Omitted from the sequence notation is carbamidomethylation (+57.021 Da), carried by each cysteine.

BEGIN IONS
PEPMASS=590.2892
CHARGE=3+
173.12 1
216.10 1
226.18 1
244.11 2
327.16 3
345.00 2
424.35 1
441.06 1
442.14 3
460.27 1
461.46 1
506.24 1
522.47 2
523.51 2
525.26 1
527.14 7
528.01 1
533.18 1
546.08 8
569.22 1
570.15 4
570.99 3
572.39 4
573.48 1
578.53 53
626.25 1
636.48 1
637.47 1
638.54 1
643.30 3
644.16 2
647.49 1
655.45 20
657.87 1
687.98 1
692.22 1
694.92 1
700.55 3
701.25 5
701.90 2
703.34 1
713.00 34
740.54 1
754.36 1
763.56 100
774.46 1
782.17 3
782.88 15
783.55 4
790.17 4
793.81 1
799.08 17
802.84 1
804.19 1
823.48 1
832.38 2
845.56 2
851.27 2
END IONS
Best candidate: DGATDPTFLYFSHGLK, 0.90
Mods: none
Molecular formula: C82H117N19O25
Calculated mass: 1767.8468 Da
Bond coverage: 4 of 15
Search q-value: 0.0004
Source protein: Translationally-controlled tumor protein homolog (TCTP, P35681)
Position in protein: 149-164
Taxon: Oryza sativa
Neutral mass: 1767.846 Da
Stretches of unproven order: D1-G2, P6-K16
Ions assigned: 763.56 [y13++]; 713.00 [y12++]; 655.45 [y11++]; 799.08 [y14++]; 442.14 [b5-H2O]; 327.16 [b4-H2O]; 244.11 [b3]

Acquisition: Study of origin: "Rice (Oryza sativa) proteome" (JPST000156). The biological source of the sample is Oryza sativa. Sample details: material: undifferentiated cultured cells; extract: tryptic digest. Protease used: trypsin. Note that the instrument was LTQ Orbitrap. Fragment tolerance: 0.5 m/z.